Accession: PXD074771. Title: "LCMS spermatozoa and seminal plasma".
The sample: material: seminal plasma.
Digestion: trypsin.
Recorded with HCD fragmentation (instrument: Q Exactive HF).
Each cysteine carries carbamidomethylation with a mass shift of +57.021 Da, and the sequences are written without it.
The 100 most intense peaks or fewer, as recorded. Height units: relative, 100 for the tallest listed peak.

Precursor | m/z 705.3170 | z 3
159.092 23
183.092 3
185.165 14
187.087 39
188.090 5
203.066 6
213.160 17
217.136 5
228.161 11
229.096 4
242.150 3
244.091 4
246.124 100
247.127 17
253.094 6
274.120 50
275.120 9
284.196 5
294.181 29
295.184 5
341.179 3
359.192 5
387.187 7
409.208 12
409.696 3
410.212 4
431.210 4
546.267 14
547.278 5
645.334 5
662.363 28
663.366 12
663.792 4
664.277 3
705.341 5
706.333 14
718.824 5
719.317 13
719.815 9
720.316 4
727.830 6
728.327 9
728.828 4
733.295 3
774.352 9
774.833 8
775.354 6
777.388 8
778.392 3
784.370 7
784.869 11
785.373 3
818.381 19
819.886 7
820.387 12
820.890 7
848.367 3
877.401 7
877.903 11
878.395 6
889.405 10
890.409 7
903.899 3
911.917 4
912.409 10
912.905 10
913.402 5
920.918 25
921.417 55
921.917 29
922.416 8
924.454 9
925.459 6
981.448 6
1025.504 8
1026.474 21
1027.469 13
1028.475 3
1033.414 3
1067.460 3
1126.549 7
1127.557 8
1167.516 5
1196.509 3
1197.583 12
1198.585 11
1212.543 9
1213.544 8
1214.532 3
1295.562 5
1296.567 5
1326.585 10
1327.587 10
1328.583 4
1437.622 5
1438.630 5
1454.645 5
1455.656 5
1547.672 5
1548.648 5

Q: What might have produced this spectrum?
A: SWSDAIQNWHDEVHDFK 99%

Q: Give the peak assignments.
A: imm(W) at 159.092 | int(SD) at 203.066 | int(IQ) at 242.150 | a2 at 246.124 | a2 iso1 at 247.127 | int(HD) at 253.094 | b2 at 274.120 | y2 at 294.181 | y2 iso1 at 295.184 | int(SDAI) at 387.187 | y3 at 409.208 | y3 iso1 at 410.212 | y4 at 546.267 | y5 at 645.334 | y10++ at 663.792 | y11-H2O++ at 718.824 | y11-NH3++ at 719.317 | y11-NH3++ iso1 at 719.815 | y11-NH3++ iso2 at 720.316 | y11++ at 727.830 | y11++ iso1 at 728.327 | y11++ iso2 at 728.828 | y12++ at 784.370 | y12++ iso1 at 784.869 | y12++ iso2 at 785.373 | y13++ at 819.886 | y13++ iso1 at 820.387 | y13++ iso2 at 820.890 | y14++ at 877.401 | y14++ iso1 at 877.903 | y7 at 889.405 | y7 iso1 at 890.409 | y15-H2O++ at 911.917 | y15-NH3++ at 912.409 | y15-NH3++ iso1 at 912.905 | y15-NH3++ iso2 at 913.402 | y15++ at 920.918 | y9 at 1212.543 | y9 iso1 at 1213.544 | y10 at 1326.585 | y10 iso1 at 1327.587 | y10 iso2 at 1328.583 | y11-NH3 at 1437.622 | y11-NH3 iso1 at 1438.630 | y11 at 1454.645 | y11 iso1 at 1455.656

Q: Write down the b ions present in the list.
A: b2.

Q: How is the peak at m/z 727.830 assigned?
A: You are looking at y11++ at m/z 727.830, which corresponds to the last 11 residues (QNWHDEVHDFK), charge 2+.

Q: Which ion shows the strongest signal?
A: The peak at m/z 246.124 is assigned to a2, which represents the first 2 residues (SW), charge 1+, minus CO.

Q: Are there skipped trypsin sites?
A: The peptide contains none.